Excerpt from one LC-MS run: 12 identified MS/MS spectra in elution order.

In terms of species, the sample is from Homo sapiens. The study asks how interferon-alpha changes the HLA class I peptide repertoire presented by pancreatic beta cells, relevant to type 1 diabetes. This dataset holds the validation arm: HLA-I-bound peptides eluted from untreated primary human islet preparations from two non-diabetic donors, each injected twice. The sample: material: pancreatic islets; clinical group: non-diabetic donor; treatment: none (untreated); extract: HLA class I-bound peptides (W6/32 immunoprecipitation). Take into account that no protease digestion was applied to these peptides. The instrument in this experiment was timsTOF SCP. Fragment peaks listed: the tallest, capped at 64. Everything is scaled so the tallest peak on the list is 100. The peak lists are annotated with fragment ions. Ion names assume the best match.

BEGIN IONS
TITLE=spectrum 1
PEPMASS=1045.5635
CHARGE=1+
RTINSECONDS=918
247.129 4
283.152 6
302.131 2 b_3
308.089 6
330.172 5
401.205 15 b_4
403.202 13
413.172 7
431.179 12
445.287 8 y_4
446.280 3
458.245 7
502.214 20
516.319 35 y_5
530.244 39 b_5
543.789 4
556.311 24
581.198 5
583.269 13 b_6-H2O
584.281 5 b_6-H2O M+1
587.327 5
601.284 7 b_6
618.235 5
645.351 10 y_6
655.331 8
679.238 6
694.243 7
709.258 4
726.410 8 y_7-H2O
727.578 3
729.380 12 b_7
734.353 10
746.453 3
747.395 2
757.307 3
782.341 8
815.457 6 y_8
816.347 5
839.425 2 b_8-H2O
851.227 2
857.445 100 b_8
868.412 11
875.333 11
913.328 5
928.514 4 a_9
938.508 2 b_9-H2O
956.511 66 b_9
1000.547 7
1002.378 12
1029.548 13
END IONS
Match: TEAVEAKQVA [confident, 99%]
Backbone bonds with an ion: 8 of 9
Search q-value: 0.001
Precursor neutral mass: 1044.556 Da
Order not fixed by the main ion series: T1-E2

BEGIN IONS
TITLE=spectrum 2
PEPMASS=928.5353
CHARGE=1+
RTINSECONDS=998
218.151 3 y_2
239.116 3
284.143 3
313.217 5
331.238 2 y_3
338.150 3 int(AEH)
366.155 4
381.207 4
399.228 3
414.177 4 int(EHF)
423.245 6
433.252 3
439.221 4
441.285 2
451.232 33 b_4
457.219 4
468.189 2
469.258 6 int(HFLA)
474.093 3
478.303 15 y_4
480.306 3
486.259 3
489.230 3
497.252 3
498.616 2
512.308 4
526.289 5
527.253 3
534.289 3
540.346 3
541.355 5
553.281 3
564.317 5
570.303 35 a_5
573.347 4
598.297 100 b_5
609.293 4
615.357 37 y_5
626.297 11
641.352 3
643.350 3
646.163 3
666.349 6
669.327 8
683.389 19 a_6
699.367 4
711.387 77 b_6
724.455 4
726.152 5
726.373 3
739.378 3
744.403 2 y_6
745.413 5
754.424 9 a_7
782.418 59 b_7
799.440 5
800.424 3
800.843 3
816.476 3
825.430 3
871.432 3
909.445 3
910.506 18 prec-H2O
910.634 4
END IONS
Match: LAEHFLAK [confident, 99%]
Backbone bonds with an ion: 6 of 7
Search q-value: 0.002
Precursor neutral mass: 927.528 Da
Order not fixed by the main ion series: L1-A2

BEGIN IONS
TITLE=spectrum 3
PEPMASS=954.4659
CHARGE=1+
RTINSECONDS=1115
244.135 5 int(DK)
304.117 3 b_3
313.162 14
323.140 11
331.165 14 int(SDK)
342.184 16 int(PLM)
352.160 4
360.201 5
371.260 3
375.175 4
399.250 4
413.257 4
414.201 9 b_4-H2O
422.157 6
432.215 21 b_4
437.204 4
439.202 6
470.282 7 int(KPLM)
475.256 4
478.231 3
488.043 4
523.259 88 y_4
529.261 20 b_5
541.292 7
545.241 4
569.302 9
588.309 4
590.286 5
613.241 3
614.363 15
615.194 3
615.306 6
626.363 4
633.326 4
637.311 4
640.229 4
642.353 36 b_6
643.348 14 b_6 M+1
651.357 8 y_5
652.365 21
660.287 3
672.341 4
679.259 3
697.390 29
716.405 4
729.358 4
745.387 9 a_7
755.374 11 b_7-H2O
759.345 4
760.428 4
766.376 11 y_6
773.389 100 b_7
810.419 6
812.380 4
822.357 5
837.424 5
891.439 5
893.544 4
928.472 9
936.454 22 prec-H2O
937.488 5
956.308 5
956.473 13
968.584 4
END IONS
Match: TSDKPLMY [confident, 99%]
Backbone bonds with an ion: 6 of 7
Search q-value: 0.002
Precursor neutral mass: 953.459 Da
Order not fixed by the main ion series: T1-S2

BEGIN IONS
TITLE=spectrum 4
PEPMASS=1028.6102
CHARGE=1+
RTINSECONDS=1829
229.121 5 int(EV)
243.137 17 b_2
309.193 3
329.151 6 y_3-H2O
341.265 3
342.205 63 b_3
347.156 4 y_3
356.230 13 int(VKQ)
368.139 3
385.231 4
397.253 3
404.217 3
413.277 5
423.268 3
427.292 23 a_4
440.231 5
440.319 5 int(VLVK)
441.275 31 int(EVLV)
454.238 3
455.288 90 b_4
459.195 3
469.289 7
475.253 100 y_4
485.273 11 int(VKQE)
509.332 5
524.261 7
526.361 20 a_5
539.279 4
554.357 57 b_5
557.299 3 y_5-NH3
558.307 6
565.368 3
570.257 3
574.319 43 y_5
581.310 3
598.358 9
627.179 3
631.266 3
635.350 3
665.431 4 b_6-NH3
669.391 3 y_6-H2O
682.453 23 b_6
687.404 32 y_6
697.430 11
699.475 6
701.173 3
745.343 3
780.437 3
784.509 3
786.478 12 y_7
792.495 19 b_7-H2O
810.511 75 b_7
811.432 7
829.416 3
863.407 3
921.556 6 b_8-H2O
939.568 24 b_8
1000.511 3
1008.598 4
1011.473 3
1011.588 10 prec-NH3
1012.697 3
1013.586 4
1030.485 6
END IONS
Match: LEVLVKQEA [confident, 99%]
Backbone bonds with an ion: 7 of 8
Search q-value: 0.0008
Precursor neutral mass: 1027.603 Da
Order not fixed by the main ion series: L1-E2

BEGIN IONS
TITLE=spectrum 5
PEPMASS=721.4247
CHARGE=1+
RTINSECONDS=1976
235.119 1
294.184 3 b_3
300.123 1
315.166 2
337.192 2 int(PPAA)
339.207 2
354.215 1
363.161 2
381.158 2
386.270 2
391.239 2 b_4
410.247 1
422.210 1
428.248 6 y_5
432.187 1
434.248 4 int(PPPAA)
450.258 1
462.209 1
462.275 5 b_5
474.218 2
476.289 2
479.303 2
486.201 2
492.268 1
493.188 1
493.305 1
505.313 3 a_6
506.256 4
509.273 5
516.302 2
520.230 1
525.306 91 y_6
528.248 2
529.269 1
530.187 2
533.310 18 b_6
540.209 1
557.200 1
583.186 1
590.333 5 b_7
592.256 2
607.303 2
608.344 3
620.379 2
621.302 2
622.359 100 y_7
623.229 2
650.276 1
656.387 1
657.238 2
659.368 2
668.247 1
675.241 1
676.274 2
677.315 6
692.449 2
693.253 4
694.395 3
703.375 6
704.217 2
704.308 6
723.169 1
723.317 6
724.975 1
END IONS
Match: VPPPAAGI [confident, 99%]
Backbone bonds with an ion: 7 of 7
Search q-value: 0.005
Precursor neutral mass: 720.417 Da
Order not fixed by the main ion series: none

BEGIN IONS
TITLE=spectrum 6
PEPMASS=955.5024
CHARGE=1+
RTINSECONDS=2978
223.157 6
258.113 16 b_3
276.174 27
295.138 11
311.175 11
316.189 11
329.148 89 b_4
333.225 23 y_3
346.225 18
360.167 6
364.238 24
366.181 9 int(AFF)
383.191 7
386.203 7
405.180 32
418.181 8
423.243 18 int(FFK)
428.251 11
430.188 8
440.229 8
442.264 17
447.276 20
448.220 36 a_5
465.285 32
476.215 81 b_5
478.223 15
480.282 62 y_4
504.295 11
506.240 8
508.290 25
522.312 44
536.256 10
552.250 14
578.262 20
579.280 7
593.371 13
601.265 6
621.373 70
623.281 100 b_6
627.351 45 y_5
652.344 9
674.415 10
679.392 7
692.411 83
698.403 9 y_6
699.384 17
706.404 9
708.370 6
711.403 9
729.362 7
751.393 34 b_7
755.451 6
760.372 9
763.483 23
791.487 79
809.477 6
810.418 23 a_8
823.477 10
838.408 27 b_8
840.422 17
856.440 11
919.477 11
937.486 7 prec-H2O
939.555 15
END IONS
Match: DAAAFFKSV [confident, 99%]
Backbone bonds with an ion: 6 of 8
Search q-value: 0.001
Precursor neutral mass: 954.495 Da
Order not fixed by the main ion series: D1-A3

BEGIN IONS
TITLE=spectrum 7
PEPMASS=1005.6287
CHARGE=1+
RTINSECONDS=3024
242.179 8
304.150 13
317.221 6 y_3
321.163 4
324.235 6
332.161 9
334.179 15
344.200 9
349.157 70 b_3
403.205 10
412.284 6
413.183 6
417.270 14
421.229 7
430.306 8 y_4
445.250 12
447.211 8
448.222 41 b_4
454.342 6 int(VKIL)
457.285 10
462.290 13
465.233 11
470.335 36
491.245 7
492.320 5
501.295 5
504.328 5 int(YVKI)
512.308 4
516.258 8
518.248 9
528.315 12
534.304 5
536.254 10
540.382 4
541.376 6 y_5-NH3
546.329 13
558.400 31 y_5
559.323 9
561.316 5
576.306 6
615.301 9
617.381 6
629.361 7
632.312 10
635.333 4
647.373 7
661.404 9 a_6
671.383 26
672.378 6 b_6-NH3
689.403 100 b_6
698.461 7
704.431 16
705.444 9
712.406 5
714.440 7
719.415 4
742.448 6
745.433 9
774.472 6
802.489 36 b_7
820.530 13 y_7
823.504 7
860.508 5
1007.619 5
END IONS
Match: ANYVKILGK [confident, 99%]
Backbone bonds with an ion: 6 of 8
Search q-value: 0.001
Precursor neutral mass: 1004.621 Da
Order not fixed by the main ion series: A1-N2, G8-K9

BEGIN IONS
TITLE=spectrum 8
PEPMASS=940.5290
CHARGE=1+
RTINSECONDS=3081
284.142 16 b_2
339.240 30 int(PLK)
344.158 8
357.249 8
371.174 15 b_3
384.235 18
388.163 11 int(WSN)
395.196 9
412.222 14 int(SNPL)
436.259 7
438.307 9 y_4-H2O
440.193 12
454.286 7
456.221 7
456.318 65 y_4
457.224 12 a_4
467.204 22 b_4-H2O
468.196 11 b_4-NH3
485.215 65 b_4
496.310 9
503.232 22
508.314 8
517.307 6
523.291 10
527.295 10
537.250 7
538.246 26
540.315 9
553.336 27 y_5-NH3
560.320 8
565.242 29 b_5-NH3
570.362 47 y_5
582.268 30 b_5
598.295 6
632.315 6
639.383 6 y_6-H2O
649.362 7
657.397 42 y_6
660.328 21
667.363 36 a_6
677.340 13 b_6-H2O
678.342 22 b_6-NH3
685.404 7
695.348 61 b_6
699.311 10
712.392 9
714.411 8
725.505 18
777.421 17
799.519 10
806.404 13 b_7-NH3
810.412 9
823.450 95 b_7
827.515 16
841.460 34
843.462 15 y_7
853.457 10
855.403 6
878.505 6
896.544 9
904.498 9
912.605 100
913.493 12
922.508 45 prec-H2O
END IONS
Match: PWSNPLKV [confident, 99%]
Backbone bonds with an ion: 7 of 7
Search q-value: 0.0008
Precursor neutral mass: 939.522 Da
Order not fixed by the main ion series: none

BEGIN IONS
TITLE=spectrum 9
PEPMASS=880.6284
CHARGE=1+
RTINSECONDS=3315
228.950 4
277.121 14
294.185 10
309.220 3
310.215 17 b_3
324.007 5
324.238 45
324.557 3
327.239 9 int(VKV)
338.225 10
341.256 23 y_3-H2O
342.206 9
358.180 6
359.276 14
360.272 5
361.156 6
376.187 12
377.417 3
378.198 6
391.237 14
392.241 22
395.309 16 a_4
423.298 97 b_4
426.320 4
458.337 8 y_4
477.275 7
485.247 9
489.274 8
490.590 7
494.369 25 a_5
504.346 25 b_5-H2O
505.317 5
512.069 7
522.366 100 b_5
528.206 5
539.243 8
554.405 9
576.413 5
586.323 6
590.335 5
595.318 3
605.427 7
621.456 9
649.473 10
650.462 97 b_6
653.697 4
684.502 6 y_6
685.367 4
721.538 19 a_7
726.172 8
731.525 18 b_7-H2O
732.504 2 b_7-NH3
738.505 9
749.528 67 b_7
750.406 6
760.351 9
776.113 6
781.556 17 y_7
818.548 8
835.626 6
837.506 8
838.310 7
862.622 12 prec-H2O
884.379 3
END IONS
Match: VPLLVKVI [confident, 99%]
Backbone bonds with an ion: 7 of 7
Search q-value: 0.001
Precursor neutral mass: 879.621 Da
Order not fixed by the main ion series: none

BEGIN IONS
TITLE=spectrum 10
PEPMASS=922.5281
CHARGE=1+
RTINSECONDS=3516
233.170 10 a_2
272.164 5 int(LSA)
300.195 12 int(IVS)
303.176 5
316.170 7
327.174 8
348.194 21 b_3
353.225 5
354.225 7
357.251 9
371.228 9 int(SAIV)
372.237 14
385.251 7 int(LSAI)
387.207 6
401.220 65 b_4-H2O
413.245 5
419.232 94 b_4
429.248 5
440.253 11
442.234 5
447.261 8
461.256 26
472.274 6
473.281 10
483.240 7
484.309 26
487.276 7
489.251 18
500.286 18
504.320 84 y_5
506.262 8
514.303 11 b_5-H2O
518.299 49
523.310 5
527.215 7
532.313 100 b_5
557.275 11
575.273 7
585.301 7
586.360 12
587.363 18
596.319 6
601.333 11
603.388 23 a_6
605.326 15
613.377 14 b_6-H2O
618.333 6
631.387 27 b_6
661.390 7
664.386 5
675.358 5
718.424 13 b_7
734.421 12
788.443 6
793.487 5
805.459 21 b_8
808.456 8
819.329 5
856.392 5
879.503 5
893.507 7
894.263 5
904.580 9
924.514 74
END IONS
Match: FLSAIVSSV [confident, 98%]
Backbone bonds with an ion: 6 of 8
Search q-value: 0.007
Precursor neutral mass: 921.521 Da
Order not fixed by the main ion series: F1-S3

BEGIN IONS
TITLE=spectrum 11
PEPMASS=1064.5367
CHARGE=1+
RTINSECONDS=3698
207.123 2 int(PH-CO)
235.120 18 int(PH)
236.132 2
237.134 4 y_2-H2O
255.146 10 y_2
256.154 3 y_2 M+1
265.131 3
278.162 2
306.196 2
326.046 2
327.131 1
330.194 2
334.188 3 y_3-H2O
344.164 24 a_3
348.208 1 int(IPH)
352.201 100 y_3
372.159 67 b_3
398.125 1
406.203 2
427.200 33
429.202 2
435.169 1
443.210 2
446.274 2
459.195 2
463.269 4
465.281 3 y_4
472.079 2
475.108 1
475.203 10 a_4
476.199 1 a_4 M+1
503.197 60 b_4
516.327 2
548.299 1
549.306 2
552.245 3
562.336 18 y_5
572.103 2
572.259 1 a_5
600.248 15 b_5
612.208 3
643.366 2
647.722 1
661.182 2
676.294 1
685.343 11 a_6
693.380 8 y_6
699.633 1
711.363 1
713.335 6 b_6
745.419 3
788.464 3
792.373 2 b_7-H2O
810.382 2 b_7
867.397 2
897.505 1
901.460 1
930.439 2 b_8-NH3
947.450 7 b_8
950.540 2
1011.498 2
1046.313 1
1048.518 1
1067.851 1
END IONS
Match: [Gln->pyro-Glu]-QPYMPIPHV [confident, 99%]
Backbone bonds with an ion: 6 of 8
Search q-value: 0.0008
Precursor neutral mass: 1063.529 Da
Order not fixed by the main ion series: Q1-Y3

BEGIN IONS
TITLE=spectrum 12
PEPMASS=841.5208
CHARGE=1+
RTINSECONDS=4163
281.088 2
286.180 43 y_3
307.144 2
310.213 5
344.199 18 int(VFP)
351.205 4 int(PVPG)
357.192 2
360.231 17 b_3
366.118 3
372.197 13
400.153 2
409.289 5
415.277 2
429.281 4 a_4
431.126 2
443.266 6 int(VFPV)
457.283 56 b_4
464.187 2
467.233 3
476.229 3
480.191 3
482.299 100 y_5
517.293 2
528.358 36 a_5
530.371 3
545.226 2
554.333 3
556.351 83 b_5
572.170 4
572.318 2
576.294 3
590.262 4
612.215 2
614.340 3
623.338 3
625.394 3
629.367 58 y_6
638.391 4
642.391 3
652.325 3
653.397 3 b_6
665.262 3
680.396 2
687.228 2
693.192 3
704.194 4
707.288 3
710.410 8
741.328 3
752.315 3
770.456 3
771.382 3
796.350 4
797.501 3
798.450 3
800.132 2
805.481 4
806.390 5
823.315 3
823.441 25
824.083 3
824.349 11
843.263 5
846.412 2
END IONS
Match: IVFPVPGI [confident, 99%]
Backbone bonds with an ion: 5 of 7
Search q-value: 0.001
Precursor neutral mass: 840.514 Da
Order not fixed by the main ion series: I1-V2, G7-I8